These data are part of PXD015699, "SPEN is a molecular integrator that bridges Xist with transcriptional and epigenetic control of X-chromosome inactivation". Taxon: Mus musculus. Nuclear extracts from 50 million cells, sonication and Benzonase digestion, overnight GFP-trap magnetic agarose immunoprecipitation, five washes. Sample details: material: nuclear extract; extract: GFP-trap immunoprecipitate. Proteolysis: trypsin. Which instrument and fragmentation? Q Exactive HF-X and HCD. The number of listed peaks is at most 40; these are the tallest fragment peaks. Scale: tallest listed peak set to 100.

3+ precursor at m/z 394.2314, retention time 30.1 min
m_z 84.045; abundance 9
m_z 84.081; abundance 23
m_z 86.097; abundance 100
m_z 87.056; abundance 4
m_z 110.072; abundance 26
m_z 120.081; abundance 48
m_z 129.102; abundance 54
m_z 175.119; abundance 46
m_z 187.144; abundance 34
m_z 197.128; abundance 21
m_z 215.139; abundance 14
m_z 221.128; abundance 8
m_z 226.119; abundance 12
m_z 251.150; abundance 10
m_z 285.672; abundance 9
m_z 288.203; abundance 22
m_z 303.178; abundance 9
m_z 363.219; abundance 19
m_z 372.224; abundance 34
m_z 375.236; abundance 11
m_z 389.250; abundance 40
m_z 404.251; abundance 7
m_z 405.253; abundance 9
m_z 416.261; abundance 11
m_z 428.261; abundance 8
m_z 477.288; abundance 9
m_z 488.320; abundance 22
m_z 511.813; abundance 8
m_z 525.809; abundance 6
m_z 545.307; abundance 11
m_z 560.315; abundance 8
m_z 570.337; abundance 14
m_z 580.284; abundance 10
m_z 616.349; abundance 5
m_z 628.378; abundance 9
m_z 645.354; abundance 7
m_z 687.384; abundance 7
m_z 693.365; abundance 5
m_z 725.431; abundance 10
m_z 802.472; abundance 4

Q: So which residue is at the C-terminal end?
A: R, arginine.

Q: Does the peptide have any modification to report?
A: No, none to report.

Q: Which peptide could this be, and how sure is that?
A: IQHSNIVTLR
Confidence in the match: very high

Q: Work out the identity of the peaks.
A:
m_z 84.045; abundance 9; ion imm Q-17
m_z 84.081; abundance 23; ion n/a
m_z 86.097; abundance 100; ion imm L/I
m_z 87.056; abundance 4; ion imm N
m_z 110.072; abundance 26; ion imm H
m_z 120.081; abundance 48; ion n/a
m_z 129.102; abundance 54; ion n/a
m_z 175.119; abundance 46; ion y1
m_z 187.144; abundance 34; ion internal TL-28
m_z 197.128; abundance 21; ion internal TL-18
m_z 215.139; abundance 14; ion internal TL
m_z 221.128; abundance 8; ion n/a
m_z 226.119; abundance 12; ion n/a
m_z 251.150; abundance 10; ion n/a
m_z 285.672; abundance 9; ion n/a
m_z 288.203; abundance 22; ion y2
m_z 303.178; abundance 9; ion n/a
m_z 363.219; abundance 19; ion n/a
m_z 372.224; abundance 34; ion y3-17
m_z 375.236; abundance 11; ion n/a
m_z 389.250; abundance 40; ion y3
m_z 404.251; abundance 7; ion n/a
m_z 405.253; abundance 9; ion n/a
m_z 416.261; abundance 11; ion n/a
m_z 428.261; abundance 8; ion n/a
m_z 477.288; abundance 9; ion n/a
m_z 488.320; abundance 22; ion y4
m_z 511.813; abundance 8; ion n/a
m_z 525.809; abundance 6; ion n/a
m_z 545.307; abundance 11; ion n/a
m_z 560.315; abundance 8; ion n/a
m_z 570.337; abundance 14; ion n/a
m_z 580.284; abundance 10; ion b5
m_z 616.349; abundance 5; ion n/a
m_z 628.378; abundance 9; ion n/a
m_z 645.354; abundance 7; ion n/a
m_z 687.384; abundance 7; ion n/a
m_z 693.365; abundance 5; ion b6
m_z 725.431; abundance 10; ion n/a
m_z 802.472; abundance 4; ion y7

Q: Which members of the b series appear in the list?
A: b5 and b6.

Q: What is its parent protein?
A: PAN2-PAN3 deadenylation complex subunit Pan3 (Pan3, Q640Q5), residues 543 to 552.